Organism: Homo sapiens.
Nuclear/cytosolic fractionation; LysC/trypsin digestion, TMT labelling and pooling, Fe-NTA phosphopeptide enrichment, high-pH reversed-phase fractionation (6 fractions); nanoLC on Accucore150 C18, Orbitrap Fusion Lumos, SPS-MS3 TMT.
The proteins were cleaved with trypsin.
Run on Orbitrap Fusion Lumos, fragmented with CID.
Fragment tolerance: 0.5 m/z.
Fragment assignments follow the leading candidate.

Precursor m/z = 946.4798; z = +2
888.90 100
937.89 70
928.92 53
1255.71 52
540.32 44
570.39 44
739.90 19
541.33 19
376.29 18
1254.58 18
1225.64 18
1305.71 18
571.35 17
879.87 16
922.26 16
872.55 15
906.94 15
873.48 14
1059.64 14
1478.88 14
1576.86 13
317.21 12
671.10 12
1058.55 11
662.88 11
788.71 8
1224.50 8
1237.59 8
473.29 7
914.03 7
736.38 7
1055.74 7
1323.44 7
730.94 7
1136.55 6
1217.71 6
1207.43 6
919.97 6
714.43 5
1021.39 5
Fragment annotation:
317.21,b1
376.29,y1
473.29,y2
540.32,b4-H3PO4
541.33,b4-H3PO4 13C
570.39,y3
571.35,y3 13C
714.43,y5
730.94,y13-H2O++
736.38,b6-H3PO4
788.71,y14++
872.55,y7
937.89,precursor-H2O++
1058.55,y9
1217.71,b11-H2O
1224.50,b12-H3PO4
1237.59,y11-NH3
1254.58,y11
1478.88,y13
Proposed peptide: [+229.1629]-SPGS[+79.9663]PVGEGTGSPPK[+229.1629]
Confidence: 90%
Alternatives: [+229.1629]-S[+79.9663]PGSPVGEGTGSPPK[+229.1629], probability 5%
Elemental formula: C73[13C]8H133N18[15N]2O29P
Calculated mass: 1890.9494 Da
Precursor mass error: -2.3 ppm
Explained intensity: 45%
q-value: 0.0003
From protein: Alpha-adducin (ADD1, P35611)
Position in protein: 355-369
Protein's organism: Homo sapiens
Order not fixed by the main ion series: G3-S4, P5-V6, G7-E8, G9-T10, G11-S12